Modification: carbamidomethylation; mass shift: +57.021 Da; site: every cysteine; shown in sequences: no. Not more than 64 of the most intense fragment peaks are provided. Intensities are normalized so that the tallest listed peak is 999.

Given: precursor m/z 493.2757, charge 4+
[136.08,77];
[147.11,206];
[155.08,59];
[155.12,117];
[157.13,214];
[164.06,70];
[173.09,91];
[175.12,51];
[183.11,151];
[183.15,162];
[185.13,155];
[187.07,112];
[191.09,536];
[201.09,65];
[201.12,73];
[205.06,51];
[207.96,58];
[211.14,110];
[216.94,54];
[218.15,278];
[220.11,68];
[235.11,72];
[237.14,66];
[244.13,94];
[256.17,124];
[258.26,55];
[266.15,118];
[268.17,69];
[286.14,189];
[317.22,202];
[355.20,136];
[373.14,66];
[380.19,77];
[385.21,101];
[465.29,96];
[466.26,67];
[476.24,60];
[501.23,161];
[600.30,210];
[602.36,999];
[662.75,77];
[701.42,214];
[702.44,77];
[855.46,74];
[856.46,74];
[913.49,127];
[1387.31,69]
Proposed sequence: KDADAVLAALAETVGEVVAK, 99%
Formula: C86H148N22O30
Monoisotopic mass: 1969.0732 Da
Share of listed intensity explained: 61%
Cleavages seen: 10 of 19
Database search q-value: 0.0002
Protein: DNA-binding protein HU (hup1, A0ABY3Z685)
Assignments:
ion	m/z
y1	147.11
y2	218.15
y3	317.22
y6	602.36
y7	701.42
y9++	466.26
b2	244.13
b5	501.23
b6	600.30
b9	855.46
y2-NH3	201.12
y9-H2O	913.49
internal LA-CO	157.13
internal AE-CO	173.09
internal LA	185.13
internal DA	187.07
internal AE	201.09
internal LAA	256.17
internal DAV	286.14
internal DADA	373.14
internal ALAE	385.21
b9 13C	856.46

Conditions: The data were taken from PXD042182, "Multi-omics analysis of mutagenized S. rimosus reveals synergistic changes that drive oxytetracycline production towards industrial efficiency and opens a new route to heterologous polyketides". The sample was taken from Streptomyces rimosus subsp. rimosus. Recorded for this sample: material: cells. Digest: trypsin. Data acquired on Q Exactive HF. Where isotope peaks gave a fragment's charge, it was converted to its singly charged m/z.